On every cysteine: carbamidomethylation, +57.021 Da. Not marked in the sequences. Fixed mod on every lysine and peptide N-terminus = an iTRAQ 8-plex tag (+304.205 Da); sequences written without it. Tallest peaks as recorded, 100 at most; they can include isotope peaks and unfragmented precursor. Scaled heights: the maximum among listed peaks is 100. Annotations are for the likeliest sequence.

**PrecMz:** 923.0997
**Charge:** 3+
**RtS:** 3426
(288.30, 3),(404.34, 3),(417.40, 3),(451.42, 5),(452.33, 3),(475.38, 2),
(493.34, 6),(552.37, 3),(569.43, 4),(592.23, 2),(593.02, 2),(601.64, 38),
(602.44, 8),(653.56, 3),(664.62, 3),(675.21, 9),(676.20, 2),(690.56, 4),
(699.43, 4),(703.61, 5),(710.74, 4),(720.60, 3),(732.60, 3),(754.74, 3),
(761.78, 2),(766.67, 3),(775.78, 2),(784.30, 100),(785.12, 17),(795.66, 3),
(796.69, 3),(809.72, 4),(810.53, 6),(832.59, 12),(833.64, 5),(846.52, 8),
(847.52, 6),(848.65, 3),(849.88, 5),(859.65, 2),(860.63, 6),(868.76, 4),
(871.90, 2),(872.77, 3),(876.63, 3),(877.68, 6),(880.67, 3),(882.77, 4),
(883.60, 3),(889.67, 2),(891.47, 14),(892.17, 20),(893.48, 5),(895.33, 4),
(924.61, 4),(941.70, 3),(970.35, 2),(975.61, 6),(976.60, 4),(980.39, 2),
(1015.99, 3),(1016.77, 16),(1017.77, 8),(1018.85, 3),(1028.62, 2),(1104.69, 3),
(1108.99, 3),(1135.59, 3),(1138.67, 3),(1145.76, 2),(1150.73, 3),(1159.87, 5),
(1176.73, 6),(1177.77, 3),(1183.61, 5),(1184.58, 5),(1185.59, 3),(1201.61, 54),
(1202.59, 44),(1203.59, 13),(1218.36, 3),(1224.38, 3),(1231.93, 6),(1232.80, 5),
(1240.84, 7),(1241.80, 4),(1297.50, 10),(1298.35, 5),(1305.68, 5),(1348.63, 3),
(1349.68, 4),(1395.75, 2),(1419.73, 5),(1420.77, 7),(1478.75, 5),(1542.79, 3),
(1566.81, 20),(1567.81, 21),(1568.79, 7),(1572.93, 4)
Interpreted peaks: 288.30: y2, 451.42: y3, 552.37: y4, 699.43: y5, 846.52: y6, 975.61: y7, 1201.61: y9, 601.64: y9²⁺, 1348.63: y10, 675.21: y10²⁺, 876.63: y13²⁺, 493.34: b2, 703.61: b4, 832.59: b5, 1016.77: b7, 1176.73: b8, 1305.68: b9, 1419.73: b10, 1566.81: b11, 784.30: b11²⁺, 1297.50: b19²⁺, 1183.61: y9-H2O, 1184.58: y9-NH3, 475.38: b2-H2O, 833.64: b5 M+1, 976.60: y7 M+1, 1017.77: b7 M+1, 1177.77: b8 M+1, 1185.59: y9-NH3 M+1, 1202.59: y9 M+1, 1567.81: b11 M+1
Potential peptides: {"STPIEALCENFPEEM[+15.9949]M[+15.9949]TYLR": 0.99}
Molecular formula: C112[13C]7H187N28[15N]O40S3; Error: -3.1 ppm; Share of listed intensity explained: 58%; Cleavages seen: 15 of 19; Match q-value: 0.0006; Precursor neutral mass: 2766.277 Da; Order taken from the database: S1-T2, P3-I4, A6-L7, P12-E13

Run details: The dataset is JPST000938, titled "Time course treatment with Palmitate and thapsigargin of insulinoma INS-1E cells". This one is from Rattus rattus. Protease for the digest: trypsin. These are CID spectra acquired on LTQ Orbitrap Velos. Low-resolution MS/MS; allow 0.5 m/z on fragment masses.